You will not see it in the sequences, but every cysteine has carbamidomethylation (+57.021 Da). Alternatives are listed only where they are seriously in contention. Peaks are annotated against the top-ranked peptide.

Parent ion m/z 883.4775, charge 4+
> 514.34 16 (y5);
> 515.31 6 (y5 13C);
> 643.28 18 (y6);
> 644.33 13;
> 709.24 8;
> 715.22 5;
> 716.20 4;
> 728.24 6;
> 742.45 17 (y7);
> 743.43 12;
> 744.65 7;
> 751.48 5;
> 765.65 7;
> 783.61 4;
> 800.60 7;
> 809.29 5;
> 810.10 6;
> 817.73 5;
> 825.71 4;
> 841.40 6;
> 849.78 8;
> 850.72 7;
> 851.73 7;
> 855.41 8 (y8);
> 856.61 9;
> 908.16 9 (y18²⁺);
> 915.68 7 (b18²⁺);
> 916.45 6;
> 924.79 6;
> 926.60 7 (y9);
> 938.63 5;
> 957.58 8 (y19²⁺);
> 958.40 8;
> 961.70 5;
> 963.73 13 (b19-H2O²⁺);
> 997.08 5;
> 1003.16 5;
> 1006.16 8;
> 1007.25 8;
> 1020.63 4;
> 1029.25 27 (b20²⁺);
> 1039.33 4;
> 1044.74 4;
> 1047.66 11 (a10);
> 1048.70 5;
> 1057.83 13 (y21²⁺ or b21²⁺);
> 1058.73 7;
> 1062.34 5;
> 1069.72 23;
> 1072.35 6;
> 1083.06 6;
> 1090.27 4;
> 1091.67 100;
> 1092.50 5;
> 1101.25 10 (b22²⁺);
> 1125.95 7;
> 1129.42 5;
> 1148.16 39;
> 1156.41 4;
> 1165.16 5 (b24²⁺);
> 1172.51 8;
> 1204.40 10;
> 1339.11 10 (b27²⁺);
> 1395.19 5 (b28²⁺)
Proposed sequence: SADYVNLALKDGAVSLVINLGSGAFEAIVEPVNGK
Certainty: probable, 90%
Mods: none | Calculated mass: 3529.8668 Da | Mass error: +4.0 ppm | Matched intensity: 30% | Bonds covered: 11 of 34 | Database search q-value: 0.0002

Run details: Organisms in this study: Mus musculus and Rattus norvegicus. The sample: material: brain membrane fraction; treatment: affinity purification with anti-NRX1-3; method: Orbitrap Elite, CID top10. The protease here was trypsin. Fragment ions were generated by CID. Fragments were measured at unit resolution, so match them within 0.5 m/z.